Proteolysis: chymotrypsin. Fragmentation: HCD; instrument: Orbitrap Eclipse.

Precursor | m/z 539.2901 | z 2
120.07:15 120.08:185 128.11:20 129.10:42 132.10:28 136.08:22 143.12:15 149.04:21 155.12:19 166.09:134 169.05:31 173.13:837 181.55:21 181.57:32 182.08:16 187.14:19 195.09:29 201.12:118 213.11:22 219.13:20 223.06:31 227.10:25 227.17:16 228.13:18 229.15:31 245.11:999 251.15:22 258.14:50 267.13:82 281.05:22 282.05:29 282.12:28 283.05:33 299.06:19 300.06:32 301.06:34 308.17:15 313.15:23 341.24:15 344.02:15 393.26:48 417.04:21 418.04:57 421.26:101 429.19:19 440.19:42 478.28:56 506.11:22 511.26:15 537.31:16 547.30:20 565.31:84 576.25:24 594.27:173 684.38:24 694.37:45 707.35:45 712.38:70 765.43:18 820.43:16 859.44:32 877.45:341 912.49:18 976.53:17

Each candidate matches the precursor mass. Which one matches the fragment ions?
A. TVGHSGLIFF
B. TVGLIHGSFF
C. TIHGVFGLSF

B, which is TVGLIHGSFF. Matches among the b and y ions: 9 for A, 11 for B and 4 for C.

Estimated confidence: high, 99%
Assignments: 166.09: y1 | 313.15: y2 | 594.27: y5 | 707.35: y6 | 820.43: y7 | 877.45: y8 | 976.53: y9 | 201.12: b2 | 258.14: b3 | 765.43: b8 | 912.49: b9 | 576.25: y5-H2O | 859.44: y8-H2O | 173.13: a2 | 195.09: int. HG | 227.17: int. LI | 251.15: int. IH | 282.12: int. HGS | 308.17: int. IHG | 421.26: int. GLIH | 429.19: int. HGSF | 120.08: Imm-F